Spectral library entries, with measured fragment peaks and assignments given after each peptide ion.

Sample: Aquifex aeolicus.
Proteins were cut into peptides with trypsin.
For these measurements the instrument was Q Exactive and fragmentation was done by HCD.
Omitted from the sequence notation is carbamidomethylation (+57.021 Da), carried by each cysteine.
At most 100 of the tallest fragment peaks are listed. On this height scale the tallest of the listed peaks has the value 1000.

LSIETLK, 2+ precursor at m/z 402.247
	155.117:60
	156.102:17
	158.093:21
	159.077:19
	159.091:15
	161.270:15
	166.061:17
	168.077:24
	171.112:23
	173.092:27
	173.128:409 (a2)
	175.119:100
	183.113:36 (b2-H2O)
	183.149:22
	185.164:39
	187.144:30 (internal TL-CO)
	197.128:108 (internal TL-H2O)
	199.180:20
	200.138:40
	201.124:216 (b2)
	213.087:46 (internal ET-H2O)
	215.139:99 (internal TL)
	223.107:54
	227.175:17
	231.097:17 (internal ET)
	240.134:36
	243.134:59 (internal IE)
	251.104:18
	251.148:33
	260.197:132 (y2)
	268.128:21
	270.182:17
	271.175:24
	274.188:26
	288.202:59
	296.197:19 (b3-H2O)
	308.828:18
	316.172:19
	326.170:47 (internal IET-H2O)
	330.165:39 (internal SIE)
	333.705:73
	344.181:104 (internal IET)
	348.154:20
	361.245:213 (y3)
	368.544:21
	390.247:34
	404.945:27
	413.203:109
	419.995:66
	423.257:20
	431.213:123 (internal SIET)
	454.269:26
	458.308:82
	472.278:68 (y4-H2O)
	490.287:260 (y4)
	498.292:23
	508.275:29
	526.289:52 (b5-H2O)
	527.285:19
	529.345:124
	563.820:21
	575.330:18
	593.329:48
	603.371:527 (y5)
	607.331:19
	618.287:20
	666.405:25
	672.396:94 (y6-H2O)
	690.403:1000 (y6)
	700.383:74
	706.415:35
	734.408:29
	791.438:33
	805.443:30
ID confidence: firm, 98%

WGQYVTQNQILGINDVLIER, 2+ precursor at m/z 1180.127
	159.092:126 (immonium W)
	166.319:28
	175.119:209 (y1)
	186.088:58 (internal GQ)
	191.775:59
	191.886:38
	230.114:28 (internal TQ)
	244.107:36 (b2)
	253.893:23
	260.198:29
	261.134:68
	263.140:31 (internal YV)
	264.135:24 (internal QY-CO)
	286.155:36 (y2-H2O)
	292.128:37 (internal QY)
	304.161:237 (y2)
	311.177:28
	349.151:107 (internal GQY)
	355.141:89 (b3-NH3)
	372.167:412 (b3)
	404.198:38
	417.245:188 (y3)
	426.214:33
	448.219:96 (internal GQYV)
	472.215:47 (internal TQNQ)
	490.206:63
	506.237:27
	507.236:115 (a4)
	513.273:33
	518.204:83 (b4-NH3)
	530.330:196 (y4)
	535.229:201 (b4)
	566.663:26
	589.275:142
	606.302:150 (a5)
	617.270:97 (b5-NH3)
	629.397:260 (y5)
	634.300:193 (b5)
	690.315:46
	717.333:77 (b6-H2O)
	731.336:26
	735.348:59 (b6)
	744.427:91 (y6)
	811.334:28
	829.356:35
	845.384:54 (b7-H2O)
	858.468:449 (y7)
	863.406:90 (b7)
	933.465:31
	960.421:69 (b8-NH3)
	971.555:110 (y8)
	977.454:47 (b8)
	994.468:30
	1028.399:21
	1028.571:1000 (y9)
	1061.496:52
	1087.496:40 (b9-H2O)
	1088.472:73 (b9-NH3)
	1105.501:116 (b9)
	1141.657:843 (y10)
	1151.643:38
	1171.571:44
	1172.104:54
	1201.565:86 (b10-NH3)
	1218.583:57 (b10)
	1254.738:414 (y11)
	1314.656:37 (b11-NH3)
	1331.662:50 (b11)
	1365.755:69 (y12-NH3)
	1382.811:262 (y12)
	1479.815:59 (y13-NH3)
	1481.826:45
	1496.838:491 (y13)
	1607.873:98 (y14-NH3)
	1624.916:282 (y14)
	1691.891:39
	1708.917:106 (y15-NH3)
	1725.951:859 (y15)
	1808.016:41 (y16-NH3)
	1825.017:238 (y16)
	1971.976:33
	1988.067:85 (y17)
	1990.060:59
ID confidence: firm, 99%